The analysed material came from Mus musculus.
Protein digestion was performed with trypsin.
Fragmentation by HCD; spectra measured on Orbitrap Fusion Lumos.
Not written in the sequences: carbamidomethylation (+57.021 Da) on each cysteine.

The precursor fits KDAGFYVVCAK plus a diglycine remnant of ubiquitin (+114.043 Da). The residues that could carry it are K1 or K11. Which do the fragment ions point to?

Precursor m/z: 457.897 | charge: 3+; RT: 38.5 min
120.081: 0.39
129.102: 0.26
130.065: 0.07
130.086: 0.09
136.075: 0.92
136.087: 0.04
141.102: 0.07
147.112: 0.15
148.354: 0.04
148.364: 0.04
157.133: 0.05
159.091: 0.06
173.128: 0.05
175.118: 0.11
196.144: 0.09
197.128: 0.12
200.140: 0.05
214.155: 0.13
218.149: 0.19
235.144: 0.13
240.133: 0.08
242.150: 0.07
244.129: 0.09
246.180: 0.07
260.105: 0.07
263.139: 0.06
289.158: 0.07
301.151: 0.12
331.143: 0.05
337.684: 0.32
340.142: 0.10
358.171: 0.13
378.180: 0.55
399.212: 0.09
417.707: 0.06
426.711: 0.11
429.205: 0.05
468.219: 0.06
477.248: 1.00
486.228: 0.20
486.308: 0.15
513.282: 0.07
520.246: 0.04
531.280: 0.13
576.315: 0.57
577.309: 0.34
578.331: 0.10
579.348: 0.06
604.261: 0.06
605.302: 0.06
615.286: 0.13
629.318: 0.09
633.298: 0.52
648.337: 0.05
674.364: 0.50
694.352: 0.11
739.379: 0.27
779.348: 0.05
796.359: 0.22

The evidence from y3 at 378.180, y4 at 477.248 and y5 at 576.315 fits K1 and not K11. The modification resides on K1; written in full, K(gg)DAGFYVVCAK.

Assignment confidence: 0.99
Marked peaks:
mz,ion
120.08,Imm-F
129.10,y1-18
130.09,y1-17
136.08,Imm-Y
147.11,y1
200.14,y2-18
218.15,y2
235.14,int(YV-28)
260.11,int(VC)
263.14,int(YV)
331.14,int(VCA)
358.17,b2
378.18,y3
429.21,b3
468.22,b4-18
477.25,y4
486.23,b4
576.32,y5
605.30,a5
615.29,b5-18
633.30,b5
739.38,y6
796.36,b6